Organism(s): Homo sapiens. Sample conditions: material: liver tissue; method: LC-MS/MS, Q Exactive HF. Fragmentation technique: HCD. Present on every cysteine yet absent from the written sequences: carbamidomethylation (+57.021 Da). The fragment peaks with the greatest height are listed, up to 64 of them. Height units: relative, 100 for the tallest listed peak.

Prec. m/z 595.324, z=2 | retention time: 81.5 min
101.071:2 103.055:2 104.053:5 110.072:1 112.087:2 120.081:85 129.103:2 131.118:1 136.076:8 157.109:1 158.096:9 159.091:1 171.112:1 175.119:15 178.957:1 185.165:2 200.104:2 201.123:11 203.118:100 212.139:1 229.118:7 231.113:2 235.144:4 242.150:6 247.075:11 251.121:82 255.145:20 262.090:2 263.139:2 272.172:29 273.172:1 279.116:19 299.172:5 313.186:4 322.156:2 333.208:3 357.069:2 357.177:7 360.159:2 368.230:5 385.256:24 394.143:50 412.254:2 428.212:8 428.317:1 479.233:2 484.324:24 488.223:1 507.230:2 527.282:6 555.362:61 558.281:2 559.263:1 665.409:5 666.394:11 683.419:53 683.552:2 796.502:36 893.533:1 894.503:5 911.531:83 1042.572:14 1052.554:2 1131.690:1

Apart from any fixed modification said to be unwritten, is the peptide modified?
No reportable modification.

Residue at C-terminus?
That is arginine (R).

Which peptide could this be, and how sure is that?
FMDLQAVLPR
Reliability: high, 99%

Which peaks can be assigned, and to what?
120.081 imm(F)
911.531 y8+
251.121 a2+
555.362 y5+
683.419 y6+
394.143 b3+
796.502 y7+
272.172 y2+
385.256 y3+
484.324 y4+
255.145 y2-NH3+
279.116 b2+
175.119 y1+
1042.572 y9+
666.394 y6-NH3+
201.123 int. DL-CO
247.075 int. MD
428.212 int. DLQA
357.177 int. DLQ
229.118 int. DL
242.150 int. LQ
104.053 imm(M)
368.230 y3-NH3+
894.503 y8-NH3+
299.172 int. QAV
313.186 int. LQA
479.233 a4+
101.071 imm(Q)
507.230 b4+
360.159 int. MDL
200.104 int. QA
112.087 imm(R-NH3)
412.254 int. LQAV
157.109 y1-H2O+
171.112 int. AV

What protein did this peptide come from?
Sigma intracellular receptor 2 (TMEM97, Q5BJF2), residues 27 to 36.